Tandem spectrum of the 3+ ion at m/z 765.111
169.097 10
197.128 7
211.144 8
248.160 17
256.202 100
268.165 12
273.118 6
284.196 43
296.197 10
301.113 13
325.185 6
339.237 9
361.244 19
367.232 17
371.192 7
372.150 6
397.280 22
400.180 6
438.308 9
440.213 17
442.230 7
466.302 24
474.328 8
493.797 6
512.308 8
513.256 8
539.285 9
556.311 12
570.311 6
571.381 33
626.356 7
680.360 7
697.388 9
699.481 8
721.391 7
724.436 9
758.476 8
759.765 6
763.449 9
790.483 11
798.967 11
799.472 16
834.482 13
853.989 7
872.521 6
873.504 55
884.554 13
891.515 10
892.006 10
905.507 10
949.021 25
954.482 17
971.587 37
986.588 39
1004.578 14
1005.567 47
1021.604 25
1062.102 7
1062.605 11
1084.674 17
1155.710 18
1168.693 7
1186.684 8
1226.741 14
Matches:
1. K(ac)LLDNAAADLAAISGQKPLITK	strong
Formula: C102H177N27O32 | Theoretical neutral mass: 2292.3053 Da | Matched intensity: 60%
Fragment assignments: 211.144 [int(PL)]; 248.160 [y2]; 256.202 [a2]; 273.118 [int(SGQ)]; 284.196 [b2]; 301.113 [int(DNA)]; 339.237 [int(KPL)]; 361.244 [y3]; 371.192 [int(AADL)]; 372.150 [int(DNAA)]; 397.280 [b3]; 474.328 [y4]; 512.308 [b4]; 571.381 [y5]; 626.356 [b5]; 680.360 [b6-NH3]; 697.388 [b6]; 699.481 [y6]; 763.449 [y15^2]; 798.967 [y16^2]; 799.472 [y16^2 isotope]; 834.482 [y17^2]; 884.554 [y8]; 891.515 [y18^2]; 949.021 [y19^2]; 954.482 [b9]; 971.587 [y9]; 1005.567 [y20^2]; 1062.102 [y21^2]; 1062.605 [y21^2 isotope]; 1084.674 [y10]; 1155.710 [y11]; 1226.741 [y12]

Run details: The sample: method: data-dependent acquisition. Protein cleavage by trypsin. Fragmentation was carried out by HCD.